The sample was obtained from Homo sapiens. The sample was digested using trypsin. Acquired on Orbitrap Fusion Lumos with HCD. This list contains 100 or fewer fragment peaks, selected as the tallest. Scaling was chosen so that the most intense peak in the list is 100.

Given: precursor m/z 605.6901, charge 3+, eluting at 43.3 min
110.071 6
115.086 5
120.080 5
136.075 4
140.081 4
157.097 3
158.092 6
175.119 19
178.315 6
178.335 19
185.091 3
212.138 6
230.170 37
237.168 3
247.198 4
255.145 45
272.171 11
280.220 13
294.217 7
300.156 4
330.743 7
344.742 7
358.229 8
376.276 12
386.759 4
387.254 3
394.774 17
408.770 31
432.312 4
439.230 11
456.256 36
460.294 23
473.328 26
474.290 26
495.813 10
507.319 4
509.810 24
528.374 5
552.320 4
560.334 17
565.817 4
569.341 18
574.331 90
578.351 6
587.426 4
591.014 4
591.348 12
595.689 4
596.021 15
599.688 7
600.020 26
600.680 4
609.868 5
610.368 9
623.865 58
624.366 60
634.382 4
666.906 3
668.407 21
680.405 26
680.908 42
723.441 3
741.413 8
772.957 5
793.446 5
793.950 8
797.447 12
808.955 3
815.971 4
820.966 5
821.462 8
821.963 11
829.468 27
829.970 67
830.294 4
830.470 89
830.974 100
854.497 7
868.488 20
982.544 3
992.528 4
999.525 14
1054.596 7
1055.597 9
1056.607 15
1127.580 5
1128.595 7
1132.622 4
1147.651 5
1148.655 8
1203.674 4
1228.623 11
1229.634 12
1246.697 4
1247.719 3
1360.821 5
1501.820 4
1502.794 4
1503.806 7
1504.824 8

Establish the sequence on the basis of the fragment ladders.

The precursor at m/z 605.6901 with charge 3+ has a neutral mass of 1814.048 Da.

y series read C-terminus first; origin at water plus a proton (19.018):
y1 175.119: +156.101 = R
y2 272.171: +97.052 = P
y4 456.256: +184.085 = possibly P + S (order not shown)
y5 569.341: +113.085 = L/I
y6 668.407: +99.066 = V
y7 797.447: +129.040 = E
y8 868.488: +71.041 = A
y9 999.525: +131.037 = M
y10 1127.580: +128.055 = Q
y11 1228.623: +101.043 = T
MH+ minus the last y ion: 586.43 = K(+229.16) with the terminal +229.16

Here is the b series, read from the N-terminus and starting from a proton (1.007):
b1 587.426: +586.419 = K(+229.16) with the terminal +229.16
b(n) 1147.651: +560.225 = a gap, not read here

Together the steps give [+229.1629]-K[+229.1629]TQMAEVL{184.085}PR, with each open stretch written as its mass. Read L as L or I.

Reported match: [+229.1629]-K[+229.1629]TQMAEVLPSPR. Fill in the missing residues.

PS weighs 184.085, for the gap of 184.085.
Total: 1814.049 Da calculated, 1814.048 Da from the precursor.

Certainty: 99%
Annotation: 175.12 y1, 272.17 y2, 456.26 y4, 569.34 y5, 668.41 y6, 797.45 y7, 868.49 y8, 999.53 y9, 1127.58 y10, 1228.62 y11, 587.43 b1, 294.22 b1^2+, 344.74 b2^2+, 408.77 b3^2+, 474.29 b4^2+, 509.81 b5^2+, 1147.65 b6, 574.33 b6^2+, 623.87 b7^2+, 680.41 b8^2+, 820.97 b11^2+, 158.09 y1-17, 255.15 y2-17, 439.23 y4-17, 565.82 b6-17^2+, 599.69 precursor-18^3+, 600.02 precursor-17^3+, 300.16 AEV internal, 230.17 cleaved tag, 624.37 b7^2+ iso1, 680.91 b8^2+ iso1, 821.46 b11^2+ iso1, 821.96 b11^2+ iso2, 1229.63 y11 iso1